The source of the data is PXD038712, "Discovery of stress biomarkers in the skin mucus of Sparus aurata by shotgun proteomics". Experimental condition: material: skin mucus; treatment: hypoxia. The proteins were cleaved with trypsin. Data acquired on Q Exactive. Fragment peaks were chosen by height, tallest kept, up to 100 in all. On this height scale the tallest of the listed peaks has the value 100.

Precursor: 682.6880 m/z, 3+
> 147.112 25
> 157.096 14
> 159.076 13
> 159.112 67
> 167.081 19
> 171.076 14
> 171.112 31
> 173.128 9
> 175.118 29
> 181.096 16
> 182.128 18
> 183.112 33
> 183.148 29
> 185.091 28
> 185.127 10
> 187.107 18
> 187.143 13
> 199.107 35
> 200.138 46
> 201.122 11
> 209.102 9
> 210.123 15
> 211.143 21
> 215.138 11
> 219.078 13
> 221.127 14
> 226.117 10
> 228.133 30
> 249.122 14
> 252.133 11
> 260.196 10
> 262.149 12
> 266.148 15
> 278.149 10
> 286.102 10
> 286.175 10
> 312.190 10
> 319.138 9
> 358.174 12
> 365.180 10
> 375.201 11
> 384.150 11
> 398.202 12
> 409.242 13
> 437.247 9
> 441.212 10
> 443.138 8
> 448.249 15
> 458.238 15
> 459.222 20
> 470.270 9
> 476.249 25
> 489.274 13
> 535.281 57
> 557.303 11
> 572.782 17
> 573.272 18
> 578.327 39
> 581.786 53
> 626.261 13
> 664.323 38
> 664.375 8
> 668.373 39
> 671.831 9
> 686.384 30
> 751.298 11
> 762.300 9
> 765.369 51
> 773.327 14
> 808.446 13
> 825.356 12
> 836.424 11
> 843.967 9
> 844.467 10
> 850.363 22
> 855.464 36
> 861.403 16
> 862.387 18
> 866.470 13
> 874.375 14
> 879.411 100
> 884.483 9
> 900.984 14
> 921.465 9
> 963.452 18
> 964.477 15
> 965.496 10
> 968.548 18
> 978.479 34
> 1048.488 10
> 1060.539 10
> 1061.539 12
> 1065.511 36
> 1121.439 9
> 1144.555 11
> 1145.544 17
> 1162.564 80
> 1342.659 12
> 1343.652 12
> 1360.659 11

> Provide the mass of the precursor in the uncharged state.
The neutral mass is 2045.042 Da, from (m/z − 1.00728) × 3.

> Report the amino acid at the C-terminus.
R, arginine.

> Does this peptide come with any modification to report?
Negative.

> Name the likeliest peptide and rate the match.
QVFTPLPTPSVNTESSVSR [very high, 99%]

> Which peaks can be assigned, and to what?
y8 (879.411); y11 (1162.564); SV-CO internal (159.112); y5 (535.281); y11(2+) (581.786); y7 (765.369); a2 (200.138); b6-H2O (668.373); y6 (664.323); y10 (1065.511); TP internal (199.107); y9 (978.479); TP-CO internal (171.112); b6 (686.384); b2 (228.133); y1 (175.118); PL-CO internal (183.148); PS internal (185.091); b4 (476.249); PL internal (211.143); b4-NH3 (459.222); PS-H2O internal (167.081); SV internal (187.107); y8-NH3 (862.387); y11-NH3(2+) (573.272); y11-NH3 (1145.544); y11-H2O(2+) (572.782); TP-H2O internal (181.096); y8-H2O (861.403); b4-H2O (458.238); b2-H2O (210.123); y4 (448.249); PS-CO internal (157.096); FT internal (249.122); FT-CO internal (221.127); TPLP internal (409.242); b8-H2O (866.470); PSVN internal (398.202); b3-NH3 (358.174); y13-H2O 13C (1343.652); y2 (262.149); y13-H2O (1342.659); b3 (375.201); y16(2+) (836.424); y13 (1360.659); y11-H2O (1144.555); TPL internal (312.190); y10-NH3 (1048.488); y13-H2O(2+) (671.831); b8 (884.483)